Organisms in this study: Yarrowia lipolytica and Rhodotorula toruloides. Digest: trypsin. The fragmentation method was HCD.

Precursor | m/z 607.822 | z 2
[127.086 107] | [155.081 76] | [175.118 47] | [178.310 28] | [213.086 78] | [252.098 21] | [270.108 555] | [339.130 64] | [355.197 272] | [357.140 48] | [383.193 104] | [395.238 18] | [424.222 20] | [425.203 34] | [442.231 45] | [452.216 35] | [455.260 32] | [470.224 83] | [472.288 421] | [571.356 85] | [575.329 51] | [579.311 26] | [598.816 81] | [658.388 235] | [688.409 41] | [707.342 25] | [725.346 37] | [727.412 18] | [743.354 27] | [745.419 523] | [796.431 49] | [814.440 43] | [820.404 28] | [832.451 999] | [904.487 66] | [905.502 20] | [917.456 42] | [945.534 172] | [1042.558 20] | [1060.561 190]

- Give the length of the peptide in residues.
  12 amino acid residues.

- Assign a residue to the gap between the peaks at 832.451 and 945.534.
  Delta = 113.083; match: leucine or isoleucine (L/I) (residue mass 113.084).

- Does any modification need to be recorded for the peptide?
  No.

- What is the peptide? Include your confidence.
  GPDLSSSVPSLR
How sure: 99%

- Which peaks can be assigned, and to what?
  * 127.09 = a_2
* 155.08 = b_2
* 175.12 = y_1
* 213.09 = internal PD
* 252.10 = b_3-H2O
* 270.11 = b_3
* 355.20 = a_4
* 383.19 = b_4
* 442.23 = a_5
* 452.22 = b_5-H2O
* 455.26 = y_4-NH3
* 470.22 = b_5
* 472.29 = y_4
* 571.36 = y_5
* 579.31 = y_11 2+
* 598.82 = precursor-H2O 2+
* 658.39 = y_6
* 725.35 = b_8-H2O
* 727.41 = y_7-H2O
* 743.35 = b_8
* 745.42 = y_7
* 814.44 = y_8-H2O
* 832.45 = y_8
* 945.53 = y_9
* 1042.56 = y_10-H2O
* 1060.56 = y_10
Apparently also in the isolation window: IRYAALTDPTQLDSEK/3 at m/z 607.65, with b_5 575.33, b_6 688.41, y_7 820.40, b_8 904.49, y_8 917.46